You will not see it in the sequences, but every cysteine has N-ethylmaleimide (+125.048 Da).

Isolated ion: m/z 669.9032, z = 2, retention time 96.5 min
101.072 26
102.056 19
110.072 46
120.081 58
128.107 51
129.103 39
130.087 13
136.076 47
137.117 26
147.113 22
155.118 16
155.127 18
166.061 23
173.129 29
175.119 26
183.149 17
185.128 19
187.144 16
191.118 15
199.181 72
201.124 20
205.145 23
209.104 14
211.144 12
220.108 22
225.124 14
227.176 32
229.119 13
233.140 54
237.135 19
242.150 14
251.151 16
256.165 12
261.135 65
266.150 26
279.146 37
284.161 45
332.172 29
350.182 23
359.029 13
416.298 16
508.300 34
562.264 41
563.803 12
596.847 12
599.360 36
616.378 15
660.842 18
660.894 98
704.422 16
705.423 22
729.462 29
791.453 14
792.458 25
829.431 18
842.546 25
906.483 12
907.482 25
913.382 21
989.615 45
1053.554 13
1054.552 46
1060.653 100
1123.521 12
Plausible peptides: {"(ac)-VHAFIIAELRK": "75%", "another sequence or form": "25%"}
Precursor neutral mass: 1337.792 Da
Fragment matches: immonium E 102.056; immonium H 110.072; immonium F 120.081; y1-H2O 129.103; y1-NH3 130.087; y1 147.113; a2 251.151; b2-H2O 261.135; b2 279.146; b3-H2O 332.172; b3 350.182; y3 416.298; b10 2+ 596.847; y10 2+ 599.360; y5 616.378; prec-H2O 2+ 660.894; y6 729.462; y7 842.546; y8 989.615; y9 1060.653

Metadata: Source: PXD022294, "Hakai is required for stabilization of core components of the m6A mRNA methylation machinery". Source organism: Drosophila melanogaster. Sample details: strain: S2R+; material: cells; silac mix: Hakai knockdown (heavy) vs lacZ control knockdown (light), forward. Enzyme used for proteolysis: trypsin. Instrument: Q Exactive Plus (fragmentation by HCD).